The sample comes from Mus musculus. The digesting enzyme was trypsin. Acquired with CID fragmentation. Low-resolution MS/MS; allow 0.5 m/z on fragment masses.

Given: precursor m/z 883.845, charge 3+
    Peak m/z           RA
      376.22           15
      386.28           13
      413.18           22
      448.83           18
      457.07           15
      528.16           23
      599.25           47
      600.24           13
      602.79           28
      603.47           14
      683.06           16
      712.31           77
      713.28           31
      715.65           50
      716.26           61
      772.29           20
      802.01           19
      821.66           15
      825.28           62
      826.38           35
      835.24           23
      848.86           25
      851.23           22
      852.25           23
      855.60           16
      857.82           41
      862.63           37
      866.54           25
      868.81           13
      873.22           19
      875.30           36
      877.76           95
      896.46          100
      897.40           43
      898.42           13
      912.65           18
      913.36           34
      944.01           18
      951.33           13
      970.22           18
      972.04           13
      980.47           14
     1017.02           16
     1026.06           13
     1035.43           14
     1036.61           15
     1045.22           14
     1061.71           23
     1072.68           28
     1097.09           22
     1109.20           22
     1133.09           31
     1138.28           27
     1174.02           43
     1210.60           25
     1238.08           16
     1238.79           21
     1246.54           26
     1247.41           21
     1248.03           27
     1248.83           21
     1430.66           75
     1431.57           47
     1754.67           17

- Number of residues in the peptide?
  A total of 21 residues.

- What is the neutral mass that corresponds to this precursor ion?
  Mass (neutral) 2648.513 Da, computed as (m/z − 1.00728) × 3.

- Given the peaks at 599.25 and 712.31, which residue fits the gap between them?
  The gap amounts to 113.06; the matching residue is leucine or isoleucine (L/I) at residue mass 113.08.

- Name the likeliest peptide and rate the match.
  [TMT6plex]-GVAAALLAPLLPEGVK[TMT6plex]EEEER (very strong)

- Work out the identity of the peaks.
  896.46 b8; 712.31 b6; 1430.66 y10; 716.26 y10 2+; 599.25 b5; 1431.57 y10 isotope; 897.40 b8 isotope; 1174.02 b19 2+; 913.36 y14 2+; 713.28 b6 isotope; 1133.09 y19 2+; 602.79 y8 2+; 1061.71 y17 2+; 528.16 b4; 1097.09 y18 2+; 1109.20 b18 2+; 413.18 b7 2+; 772.29 y11 2+; 448.83 b8 2+; 1017.02 y16-H2O 2+; 1238.08 b20 2+; 457.07 b3; 980.47 b16 2+; 600.24 b5 isotope; 386.28 b2; 1026.06 y16 2+